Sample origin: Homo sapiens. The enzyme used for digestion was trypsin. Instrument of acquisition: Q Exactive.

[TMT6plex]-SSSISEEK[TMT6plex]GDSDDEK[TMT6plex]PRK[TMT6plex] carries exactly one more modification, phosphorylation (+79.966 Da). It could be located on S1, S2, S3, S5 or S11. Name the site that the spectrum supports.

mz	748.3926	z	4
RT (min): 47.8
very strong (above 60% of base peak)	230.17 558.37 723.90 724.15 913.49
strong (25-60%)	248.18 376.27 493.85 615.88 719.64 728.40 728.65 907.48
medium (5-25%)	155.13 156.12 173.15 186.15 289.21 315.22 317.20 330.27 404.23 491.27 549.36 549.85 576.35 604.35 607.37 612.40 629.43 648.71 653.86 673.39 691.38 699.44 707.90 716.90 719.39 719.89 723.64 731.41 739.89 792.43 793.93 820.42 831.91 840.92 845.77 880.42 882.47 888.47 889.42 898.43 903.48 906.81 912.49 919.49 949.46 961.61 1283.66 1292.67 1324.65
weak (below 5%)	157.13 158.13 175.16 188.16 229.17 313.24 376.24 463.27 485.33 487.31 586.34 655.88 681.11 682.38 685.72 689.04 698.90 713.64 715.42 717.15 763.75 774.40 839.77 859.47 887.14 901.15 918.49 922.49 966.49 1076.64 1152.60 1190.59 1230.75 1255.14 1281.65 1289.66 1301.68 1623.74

It is S11, and not S5, that fits b10^2 at 739.89, b6 at 820.42 and b7 at 949.46. The signal assigned to b3 at 491.27, b10^2 at 739.89 and b7 at 949.46 is compatible with S11 and not with S3. Putting the modification on S11 matches b3 at 491.27, b10^2 at 739.89 and b7 at 949.46; putting it on S2 does not. The site is S11, that is, [TMT6plex]-SSSISEEK[TMT6plex]GDS[Phospho]DDEK[TMT6plex]PRK[TMT6plex].

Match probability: 99%
Annotated peaks: 230.17 (whole tag), 723.90 (prec-H3PO4^4), 724.15 (prec-H3PO4^4 isotope), 558.37 (y5^2), 615.88 (y6^2), 376.27 (y1), 493.85 (y4^2), 889.42 (b13-H3PO4^2), 739.89 (b10^2), 491.27 (b3), 549.85 (y5-NH3^2), 949.46 (b7), 820.42 (b6), 707.90 (y8-H3PO4^2), 831.91 (b12-H3PO4^2), 612.40 (y3-NH3), 691.38 (b5), 317.20 (b1), 549.36 (y5-H2O^2), 793.93 (y10-H3PO4^2), 629.43 (y3), 604.35 (b4), 576.35 (a4), 653.86 (b8^2), 315.22 (y3^2), 607.37 (y6-NH3^2), 792.43 (a6), 289.21 (a1), 404.23 (b2), 673.39 (y7^2), 1230.75 (y6), 485.33 (y4-NH3^2), 463.27 (a3), 586.34 (b4-H2O), 682.38 (b9^2), 774.40 (b11-H3PO4^2), 376.24 (a2)